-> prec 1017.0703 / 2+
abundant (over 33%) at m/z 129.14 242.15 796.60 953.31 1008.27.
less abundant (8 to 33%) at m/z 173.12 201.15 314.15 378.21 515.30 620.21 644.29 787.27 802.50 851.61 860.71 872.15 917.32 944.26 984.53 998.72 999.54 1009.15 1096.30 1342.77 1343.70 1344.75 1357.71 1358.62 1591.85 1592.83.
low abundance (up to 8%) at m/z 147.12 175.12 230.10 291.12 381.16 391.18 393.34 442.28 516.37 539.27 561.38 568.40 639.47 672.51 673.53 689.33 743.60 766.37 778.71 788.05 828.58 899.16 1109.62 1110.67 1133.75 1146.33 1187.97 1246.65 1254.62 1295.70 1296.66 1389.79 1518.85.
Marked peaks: y1 147.12, y3 291.12, y4 378.21, y5 515.30, y6 644.29, y9 953.31, y10 1109.62, y11 1295.70, y14 1591.85, y14++ 796.60, y15++ 860.71, y16++ 917.32, b2 201.15, b3 314.15, b4 442.28, b5 539.27, b12 1389.79, b13 1518.85, b14++ 828.58, b15++ 872.15, b17++ 944.26, y1-H2O 129.14, y15-H2O++ 851.61, a2 173.12, a6 639.47, p-H2O++ 1008.27, y5 isotope 516.37, y10 isotope 1110.67, y11 isotope 1296.66, y14 isotope 1592.83
Best match: SILKPQAWRPLVEHSGSK
Estimated probability: 99%
Mass error: +2.1 ppm
Share of listed intensity explained: 63%
Bonds covered: 12 of 17
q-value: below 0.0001
Protein match: Supervillin (Svil, Q8K4L3)
Taxon: Mus musculus
Precursor neutral mass: 2032.126 Da

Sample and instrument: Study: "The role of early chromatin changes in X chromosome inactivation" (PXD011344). Taxon: Mus musculus. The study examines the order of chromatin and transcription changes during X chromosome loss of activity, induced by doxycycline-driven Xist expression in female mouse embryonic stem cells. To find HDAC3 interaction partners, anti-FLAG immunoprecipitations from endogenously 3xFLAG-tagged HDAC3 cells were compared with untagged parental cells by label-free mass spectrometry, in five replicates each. Conditions of this sample: strain: TX1072 female embryonic stem cell line or derived clone; material: embryonic stem cell nuclear extract; extract: anti-FLAG immunoprecipitation, on-bead digest. Digestion: trypsin. Instrument = Orbitrap Fusion; fragmentation = HCD. MS2 resolution: low (0.5 m/z tolerance).